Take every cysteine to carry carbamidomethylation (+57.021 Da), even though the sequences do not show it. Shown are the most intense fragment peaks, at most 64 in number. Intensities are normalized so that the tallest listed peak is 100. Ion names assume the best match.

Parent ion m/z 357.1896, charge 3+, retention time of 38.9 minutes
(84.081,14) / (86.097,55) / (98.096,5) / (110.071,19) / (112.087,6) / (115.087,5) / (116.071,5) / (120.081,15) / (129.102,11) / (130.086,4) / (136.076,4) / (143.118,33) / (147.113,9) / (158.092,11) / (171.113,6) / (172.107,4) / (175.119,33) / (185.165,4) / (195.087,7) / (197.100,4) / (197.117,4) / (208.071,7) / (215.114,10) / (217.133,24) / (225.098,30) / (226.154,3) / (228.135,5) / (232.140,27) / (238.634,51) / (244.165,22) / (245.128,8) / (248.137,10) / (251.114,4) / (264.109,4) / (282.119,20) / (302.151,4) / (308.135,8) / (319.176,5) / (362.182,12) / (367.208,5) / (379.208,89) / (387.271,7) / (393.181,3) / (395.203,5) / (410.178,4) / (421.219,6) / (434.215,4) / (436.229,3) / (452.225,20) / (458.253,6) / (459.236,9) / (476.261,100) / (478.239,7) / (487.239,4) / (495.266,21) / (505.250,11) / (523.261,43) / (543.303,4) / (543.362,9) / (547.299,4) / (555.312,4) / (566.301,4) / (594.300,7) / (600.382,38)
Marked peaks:
86.097: immonium L/I
110.071: immonium H
112.087: immonium R-NH3
120.081: immonium F
143.118: GL-CO internal
158.092: y1-NH3
171.113: GL internal
175.119: y1
195.087: HG internal
215.114: y2-NH3
217.133: PF-CO internal
225.098: b2
228.135: GLG internal
232.140: y2
238.634: y4 2+
245.128: PF internal
264.109: b3-H2O
282.119: b3
302.151: PFG internal
362.182: y3-NH3
367.208: a4
379.208: y3
395.203: b4
434.215: b5-H2O
452.225: b5
458.253: y4-H2O
459.236: y4-NH3
476.261: y4
495.266: a6
505.250: b6-H2O
523.261: b6
547.299: y5
566.301: a7
594.300: b7
Top candidate: SHGLGAAPFGR
ID confidence: almost certain, 99%
Lower-ranked matches: nothing close
PTMs: none
Formula: C47H72N16O13
Precursor error: +0.5 ppm
Matched intensity: 76%
Backbone bonds with an ion: 9 of 10
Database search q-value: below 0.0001
Source protein: Uncharacterized protein (MEDL_47722, A0A8S3TN38)
Protein positions: 522-532
Organism: Mytilus edulis
Neutral mass: 1068.547 Da
Order not shown by the fragments: S1-H2

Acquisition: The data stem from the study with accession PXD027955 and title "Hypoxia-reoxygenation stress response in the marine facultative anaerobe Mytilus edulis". The sample was obtained from Mytilus edulis. Sample conditions: material: digestive gland mitochondria; extract: phosphoprotein enrichment; treatment: hypoxia-reoxygenation (10 min anoxia, 15 min reoxygenation). Protease used: trypsin. Instrument = Q Exactive.